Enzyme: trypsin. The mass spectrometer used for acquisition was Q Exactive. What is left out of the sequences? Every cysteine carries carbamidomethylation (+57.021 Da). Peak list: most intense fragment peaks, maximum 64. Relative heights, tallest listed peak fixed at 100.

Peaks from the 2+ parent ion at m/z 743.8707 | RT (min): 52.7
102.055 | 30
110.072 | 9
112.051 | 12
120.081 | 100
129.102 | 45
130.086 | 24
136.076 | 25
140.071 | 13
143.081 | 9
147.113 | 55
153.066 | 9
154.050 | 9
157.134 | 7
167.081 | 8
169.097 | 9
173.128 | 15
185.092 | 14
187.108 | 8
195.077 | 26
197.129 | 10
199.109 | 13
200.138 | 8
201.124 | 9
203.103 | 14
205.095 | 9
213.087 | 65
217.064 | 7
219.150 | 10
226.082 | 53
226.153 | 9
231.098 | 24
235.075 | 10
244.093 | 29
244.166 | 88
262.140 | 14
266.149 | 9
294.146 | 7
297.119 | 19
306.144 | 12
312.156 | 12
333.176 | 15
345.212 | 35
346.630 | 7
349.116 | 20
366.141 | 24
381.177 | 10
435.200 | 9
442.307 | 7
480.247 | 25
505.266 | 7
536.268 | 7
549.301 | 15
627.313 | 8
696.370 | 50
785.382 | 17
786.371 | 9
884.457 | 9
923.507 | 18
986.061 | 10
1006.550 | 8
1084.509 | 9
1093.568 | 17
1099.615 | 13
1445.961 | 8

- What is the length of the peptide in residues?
  The peptide has 13 residues.

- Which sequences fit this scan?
  1) ETVSM(ox)NLFGFTPK (confidence 0.99)

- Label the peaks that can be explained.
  {"102.055": "a1", "120.081": "Imm-F", "129.102": "y1-H2O", "130.086": "y1-NH3", "147.113": "y1", "169.097": "VS-H2O internal", "173.128": "TV-CO internal", "187.108": "VS internal", "199.109": "TP internal", "201.124": "TV internal", "203.103": "a2", "205.095": "FG internal", "213.087": "b2-H2O", "217.064": "SM(ox)-H2O internal", "226.153": "y2-H2O", "231.098": "b2", "235.075": "SM(ox) internal", "244.166": "y2", "306.144": "GFT internal", "312.156": "b3-H2O", "345.212": "y3", "349.116": "SM(ox)N internal", "549.301": "y5", "696.370": "y6", "923.507": "y8", "1093.568": "y10-CH4SO"}
Further peaks fit a co-eluting peptide: ENASAEVSAFFADK (2+), giving b2 244.093, y2 262.140, y3 333.176, y4 480.247, y5 627.313, y7 785.382, y8 884.457